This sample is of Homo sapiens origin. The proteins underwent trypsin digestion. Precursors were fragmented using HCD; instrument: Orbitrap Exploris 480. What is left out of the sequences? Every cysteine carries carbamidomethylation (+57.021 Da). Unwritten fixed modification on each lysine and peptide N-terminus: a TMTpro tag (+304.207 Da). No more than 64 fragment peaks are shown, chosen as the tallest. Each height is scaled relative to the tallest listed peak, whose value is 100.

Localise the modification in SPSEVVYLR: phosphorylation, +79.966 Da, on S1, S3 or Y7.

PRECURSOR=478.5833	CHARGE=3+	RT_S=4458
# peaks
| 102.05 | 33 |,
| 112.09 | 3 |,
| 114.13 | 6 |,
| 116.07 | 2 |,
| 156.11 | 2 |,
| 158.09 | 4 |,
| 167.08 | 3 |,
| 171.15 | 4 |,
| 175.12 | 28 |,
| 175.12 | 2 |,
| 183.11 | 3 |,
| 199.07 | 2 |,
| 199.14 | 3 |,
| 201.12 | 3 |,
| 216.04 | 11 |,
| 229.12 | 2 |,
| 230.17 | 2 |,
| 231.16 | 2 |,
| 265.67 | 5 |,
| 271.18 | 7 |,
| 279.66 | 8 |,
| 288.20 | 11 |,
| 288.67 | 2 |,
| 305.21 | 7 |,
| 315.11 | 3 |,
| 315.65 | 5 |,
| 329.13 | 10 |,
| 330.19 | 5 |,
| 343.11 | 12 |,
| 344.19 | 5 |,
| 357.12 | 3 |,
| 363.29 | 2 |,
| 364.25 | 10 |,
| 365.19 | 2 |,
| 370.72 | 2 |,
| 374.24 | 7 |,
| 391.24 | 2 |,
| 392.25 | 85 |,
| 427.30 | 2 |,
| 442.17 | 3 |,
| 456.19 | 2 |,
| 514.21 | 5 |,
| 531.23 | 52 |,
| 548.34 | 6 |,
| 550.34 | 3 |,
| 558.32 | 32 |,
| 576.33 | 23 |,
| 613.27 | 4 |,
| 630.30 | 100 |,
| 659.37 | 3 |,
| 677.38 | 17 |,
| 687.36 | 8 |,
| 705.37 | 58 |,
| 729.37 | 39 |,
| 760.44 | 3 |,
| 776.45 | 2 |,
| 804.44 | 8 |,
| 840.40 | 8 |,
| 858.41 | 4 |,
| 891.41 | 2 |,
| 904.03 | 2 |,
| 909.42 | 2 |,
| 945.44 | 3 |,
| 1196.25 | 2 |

The site is Y7: SPSEVVY[+79.9663]LR. It is Y7, and not S3, that fits y(3)+ at 531.23, y(4)+ at 630.30 and b(4)+ at 705.37. The ions b(1)+ at 392.25, y(4)+ at 630.30 and b(4)+ at 705.37 fit Y7 and not S1.

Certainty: 0.99
Identified fragments: 102.05 = E immonium, 112.09 = R-NH3 immonium, 158.09 = y(1)-NH3+, 171.15 = internal VV-CO, 175.12 = y(1)+, 199.14 = internal VV, 201.12 = internal EV-CO, 216.04 = Y(ph) immonium, 229.12 = internal EV, 271.18 = y(2)-NH3+, 288.20 = y(2)+, 305.21 = cleaved tag, 315.11 = internal VY[+79.9663]-CO, 315.65 = y(4)++, 329.13 = internal Y[+79.9663]L-CO, 343.11 = internal VY[+79.9663], 357.12 = internal Y[+79.9663]L, 364.25 = a(1)+, 365.19 = y(5)++, 392.25 = b(1)+, 442.17 = internal VVY[+79.9663], 456.19 = internal VY[+79.9663]L, 514.21 = y(3)-NH3+, 531.23 = y(3)+, 548.34 = a(3)+, 558.32 = b(3)-H2O+, 576.33 = b(3)+, 613.27 = y(4)-NH3+, 630.30 = y(4)+, 677.38 = a(4)+, 687.36 = b(4)-H2O+, 705.37 = b(4)+, 729.37 = y(5)+, 776.45 = a(5)+, 804.44 = b(5)+, 840.40 = y(6)-H2O+, 858.41 = y(6)+, 945.44 = y(7)+